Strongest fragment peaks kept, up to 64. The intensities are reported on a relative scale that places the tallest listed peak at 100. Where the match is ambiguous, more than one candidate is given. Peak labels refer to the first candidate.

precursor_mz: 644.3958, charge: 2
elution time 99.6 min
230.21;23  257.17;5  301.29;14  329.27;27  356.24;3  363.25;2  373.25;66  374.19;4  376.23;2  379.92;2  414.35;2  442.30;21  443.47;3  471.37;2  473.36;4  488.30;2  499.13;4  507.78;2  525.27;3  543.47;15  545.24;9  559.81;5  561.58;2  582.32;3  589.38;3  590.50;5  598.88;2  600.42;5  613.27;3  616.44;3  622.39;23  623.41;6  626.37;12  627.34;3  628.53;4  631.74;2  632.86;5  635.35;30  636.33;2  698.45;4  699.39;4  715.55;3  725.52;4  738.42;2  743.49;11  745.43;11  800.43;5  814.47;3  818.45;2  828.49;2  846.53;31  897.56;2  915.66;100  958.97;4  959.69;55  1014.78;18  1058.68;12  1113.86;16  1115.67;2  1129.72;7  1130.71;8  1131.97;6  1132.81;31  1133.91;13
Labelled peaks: 257.17 y2-17; 301.29 a1; 329.27 b1; 356.24 y3-17; 373.25 y3; 374.19 y3 isotope; 414.35 a2; 442.30 b2; 443.47 b2 isotope; 488.30 y4; 525.27 b3-18; 543.47 b3; 545.24 y5; 616.44 a4; 626.37 b4-18 or y6-18; 635.35 precursor-18^2; 715.55 a5; 725.52 b5-18; 743.49 b5; 745.43 y7; 800.43 b6; 828.49 y8-18; 846.53 y8; 897.56 b7-18; 915.66 b7; 959.69 y9; 1014.78 b8; 1113.86 b9
Best hit: (tmt)-VLTTVGDVVR
Certainty: 99%
PTMs: a TMT 6/10/11-plex tag on the N-terminus
Explained intensity: 69%
Cleavages seen: 8 of 9
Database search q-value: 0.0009
Protein match: Uncharacterized protein (PAPYR_2303, A0ABQ8UV70)
Neutral mass: 1286.777 Da

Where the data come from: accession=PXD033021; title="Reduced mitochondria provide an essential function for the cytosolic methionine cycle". The sample under study is from Paratrimastix pyriformis. Experimental condition: material: cells; tmt channels: differential centrifugation subcellular fractions (LOPIT). The sample was digested using trypsin. Precursors were fragmented using CID; instrument: Orbitrap Fusion. Expect fragment mass errors of up to 0.5 m/z.